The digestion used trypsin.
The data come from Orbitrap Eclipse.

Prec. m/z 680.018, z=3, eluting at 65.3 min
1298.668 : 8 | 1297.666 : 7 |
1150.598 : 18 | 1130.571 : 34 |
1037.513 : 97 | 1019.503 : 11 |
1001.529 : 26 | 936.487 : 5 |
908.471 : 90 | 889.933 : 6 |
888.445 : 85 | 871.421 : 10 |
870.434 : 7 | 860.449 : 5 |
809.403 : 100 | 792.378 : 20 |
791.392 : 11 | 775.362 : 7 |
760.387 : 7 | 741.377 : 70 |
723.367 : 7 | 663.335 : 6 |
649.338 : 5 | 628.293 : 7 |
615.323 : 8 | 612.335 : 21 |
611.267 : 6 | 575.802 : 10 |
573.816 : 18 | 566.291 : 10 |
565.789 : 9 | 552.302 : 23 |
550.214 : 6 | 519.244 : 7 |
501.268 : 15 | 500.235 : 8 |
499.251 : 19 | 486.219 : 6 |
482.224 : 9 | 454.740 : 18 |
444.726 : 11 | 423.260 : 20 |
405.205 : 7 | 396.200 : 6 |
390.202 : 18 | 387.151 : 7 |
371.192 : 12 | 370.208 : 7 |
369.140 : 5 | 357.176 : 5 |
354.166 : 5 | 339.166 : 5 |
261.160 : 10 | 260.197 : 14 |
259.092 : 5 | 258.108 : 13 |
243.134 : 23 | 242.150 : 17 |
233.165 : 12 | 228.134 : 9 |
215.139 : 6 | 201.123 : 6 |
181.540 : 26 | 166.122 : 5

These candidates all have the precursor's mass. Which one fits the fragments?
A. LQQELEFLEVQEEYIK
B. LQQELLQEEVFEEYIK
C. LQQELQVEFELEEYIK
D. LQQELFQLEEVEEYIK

Option A. The b and y ions that match come to 20 for A, 7 for B, 8 for C and 7 for D.

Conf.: 99%
Peak assignments: 260.197 = y2, 423.260 = y3, 552.302 = y4, 809.403 = y6, 405.205 = y6++, 908.471 = y7, 454.740 = y7++, 1037.513 = y8, 1150.598 = y9, 575.802 = y9++, 1297.666 = y10, 649.338 = y10++, 242.150 = b2, 370.208 = b3, 499.251 = b4, 612.335 = b5, 741.377 = b6, 888.445 = b7, 1001.529 = b8, 1130.571 = b9, 663.335 = y5-H2O, 791.392 = y6-H2O, 792.378 = y6-NH3, 396.200 = y6-H2O++, 1019.503 = y8-H2O, 482.224 = b4-NH3, 723.367 = b6-H2O, 870.434 = b7-H2O, 871.421 = b7-NH3, 860.449 = a7, 215.139 = internal EL-CO, 228.134 = internal VQ, 233.165 = internal FL-CO, 243.134 = internal EL, 258.108 = internal QE, 259.092 = internal EE, 261.160 = internal FL, 339.166 = internal EVQ-H2O, 357.176 = internal EVQ, 369.140 = internal QEE-H2O, 371.192 = internal QEL, 387.151 = internal QEE, 390.202 = internal LEF, 486.219 = internal EVQE, 500.235 = internal QELE, 519.244 = internal ELEF, 550.214 = internal QEEY, 1298.668 = y10 isotope